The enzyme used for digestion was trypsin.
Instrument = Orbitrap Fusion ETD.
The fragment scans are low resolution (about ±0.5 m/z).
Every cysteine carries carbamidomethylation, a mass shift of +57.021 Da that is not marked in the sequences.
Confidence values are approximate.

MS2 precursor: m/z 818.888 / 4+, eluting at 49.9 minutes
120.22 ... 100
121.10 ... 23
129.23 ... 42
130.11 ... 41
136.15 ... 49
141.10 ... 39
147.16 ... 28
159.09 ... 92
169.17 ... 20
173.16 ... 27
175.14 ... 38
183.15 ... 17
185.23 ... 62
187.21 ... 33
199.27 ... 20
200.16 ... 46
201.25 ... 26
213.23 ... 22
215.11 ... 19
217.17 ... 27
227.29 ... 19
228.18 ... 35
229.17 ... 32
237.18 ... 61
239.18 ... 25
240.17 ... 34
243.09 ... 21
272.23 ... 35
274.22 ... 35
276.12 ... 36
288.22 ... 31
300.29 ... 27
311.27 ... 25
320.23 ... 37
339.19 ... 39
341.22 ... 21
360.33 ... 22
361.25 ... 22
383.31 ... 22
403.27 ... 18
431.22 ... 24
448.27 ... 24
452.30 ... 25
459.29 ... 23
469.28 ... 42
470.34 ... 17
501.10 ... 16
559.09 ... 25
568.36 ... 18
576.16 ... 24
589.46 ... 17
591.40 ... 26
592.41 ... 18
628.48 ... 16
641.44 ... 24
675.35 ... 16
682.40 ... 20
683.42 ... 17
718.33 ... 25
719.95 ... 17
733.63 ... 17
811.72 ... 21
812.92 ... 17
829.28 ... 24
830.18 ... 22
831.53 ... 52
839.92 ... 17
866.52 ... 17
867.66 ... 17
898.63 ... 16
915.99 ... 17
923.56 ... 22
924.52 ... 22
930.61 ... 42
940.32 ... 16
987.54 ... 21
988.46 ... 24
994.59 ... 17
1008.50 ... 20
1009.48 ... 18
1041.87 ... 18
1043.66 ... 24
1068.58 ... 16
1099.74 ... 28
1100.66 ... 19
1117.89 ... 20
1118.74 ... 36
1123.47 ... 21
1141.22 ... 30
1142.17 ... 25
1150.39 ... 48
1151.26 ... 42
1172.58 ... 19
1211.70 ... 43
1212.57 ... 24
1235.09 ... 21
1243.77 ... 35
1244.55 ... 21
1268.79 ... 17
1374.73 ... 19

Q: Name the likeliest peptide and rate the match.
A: DGFQQVIWTDDATHTKLEEAGTM(+15.99)NVFFR, very strong

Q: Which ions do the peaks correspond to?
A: 120.22 [F immonium] | 159.09 [W immonium] | 173.16 [b2] | 175.14 [y1] | 320.23 [b3] | 431.22 [b4-NH3] | 448.27 [b4] | 452.30 [y3-NH3] | 469.28 [y3] | 470.34 [y3 M+1] | 568.36 [y4] | 576.16 [b5] | 675.35 [b6] | 682.40 [y5] | 829.28 [y6 or y21^3] | 898.63 [y15^2] | 930.61 [y7] | 987.54 [y8] | 1043.66 [b18^2] | 1150.39 [y20^2]